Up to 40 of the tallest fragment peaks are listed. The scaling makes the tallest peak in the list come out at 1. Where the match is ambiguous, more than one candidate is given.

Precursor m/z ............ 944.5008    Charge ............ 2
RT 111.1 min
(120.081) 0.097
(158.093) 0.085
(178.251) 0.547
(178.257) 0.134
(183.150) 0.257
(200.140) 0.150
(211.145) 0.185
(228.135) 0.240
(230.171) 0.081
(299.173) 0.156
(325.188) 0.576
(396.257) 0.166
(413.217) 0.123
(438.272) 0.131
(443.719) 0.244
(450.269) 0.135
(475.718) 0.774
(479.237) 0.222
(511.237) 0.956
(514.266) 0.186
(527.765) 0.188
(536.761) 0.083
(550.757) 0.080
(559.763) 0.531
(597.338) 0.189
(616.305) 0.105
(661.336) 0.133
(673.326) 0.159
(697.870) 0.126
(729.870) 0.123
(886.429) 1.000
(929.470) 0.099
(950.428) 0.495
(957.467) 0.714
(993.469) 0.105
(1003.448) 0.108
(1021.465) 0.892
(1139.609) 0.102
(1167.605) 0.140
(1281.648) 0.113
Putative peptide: [+229.1629]-M[+15.9949]HFSSDAPINLNALL
Estimated probability: 95%
Alternative assignments: [+229.1629]-MH[+15.9949]FSSDAPINLNALL, probability 5%
Modified residues: a TMT 6/10/11-plex tag on the N-terminus and oxidation on M1
Elemental formula: C81[13C]4H135N20[15N]O25S
Calculated monoisotopic mass: 1886.9763 Da
Precursor mass error: +5.7 ppm
From protein: Chaperone protein HtpG (htpG, Q24VT7)
Position in protein: 252-266
Species: Desulfitobacterium hafniense
Cleavage: one end was not made by the enzyme
Marked peaks for the leading candidate:
b2 514.266
b3 661.336
b6 950.428
b7 1021.465
b7 2+ 511.237
b8 2+ 559.763
b9 2+ 616.305
b10 2+ 673.326
b11 2+ 729.870
b2-CH4SO 450.269
b3-CH4SO 597.338
b6-CH4SO 886.429
b7-CH4SO 957.467
b7-H2O 1003.448
b8-H2O 2+ 550.757
b9-CH4SO 1167.605
b10-CH4SO 1281.648
a7 993.469
LNA internal 299.173
PIN internal 325.188
NLNA internal 413.217
PINL internal 438.272
imm. F 120.081
whole tag 230.171

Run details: This one is from Desulfitobacterium hafniense DCB-2. Recorded for this sample: strain: DCB-2; material: cells; extract: OFF-Gel peptide fraction; fraction: 04. Proteins were digested with trypsin. Spectra from Orbitrap Fusion Lumos, fragmentation method HCD.